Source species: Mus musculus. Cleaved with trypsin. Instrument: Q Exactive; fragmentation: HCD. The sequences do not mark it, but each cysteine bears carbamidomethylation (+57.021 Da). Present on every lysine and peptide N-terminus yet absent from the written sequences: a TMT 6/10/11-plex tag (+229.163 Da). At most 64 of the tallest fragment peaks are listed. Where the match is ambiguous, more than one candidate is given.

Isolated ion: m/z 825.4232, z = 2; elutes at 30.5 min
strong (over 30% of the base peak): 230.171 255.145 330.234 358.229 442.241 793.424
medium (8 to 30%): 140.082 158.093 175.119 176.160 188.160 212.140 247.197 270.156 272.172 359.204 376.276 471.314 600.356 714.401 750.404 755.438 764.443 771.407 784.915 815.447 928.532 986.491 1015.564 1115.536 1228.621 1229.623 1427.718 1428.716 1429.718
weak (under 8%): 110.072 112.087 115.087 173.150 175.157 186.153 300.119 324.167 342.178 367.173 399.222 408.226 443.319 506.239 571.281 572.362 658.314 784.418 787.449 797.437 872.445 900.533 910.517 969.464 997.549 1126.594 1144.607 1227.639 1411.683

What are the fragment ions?
R-17 immonium = 112.087; y_1-17 = 158.093; y_1 = 175.119; tag ion = 230.171; y_2-17 = 255.145; y_2 = 272.172; a_1 = 330.234; y_3-17 = 342.178; b_1 = 358.229; y_3 = 359.204; y_4-64 = 442.241; a_2 = 443.319; b_2 = 471.314; y_4 = 506.239; y_5-64 = 571.281; a_3 = 572.362; b_3 = 600.356; y_6-64 = 658.314; b_4 = 714.401; a_5 = 787.449; precursor-64^2+ = 793.424; b_5-18 = 797.437; b_5 = 815.447; y_8-64 = 872.445; a_6 = 900.533; b_6-18 = 910.517; b_6 = 928.532; y_9-64 = 986.491; b_7-18 = 997.549; b_7 = 1015.564; y_10-64 = 1115.536; b_8-18 = 1126.594; b_8 = 1144.607; b_9-64 = 1227.639; y_11-64 = 1228.621; y_11-64 iso1 = 1229.623

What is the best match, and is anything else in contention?
QLENTISEM[+15.9949]SPR, secure, 99%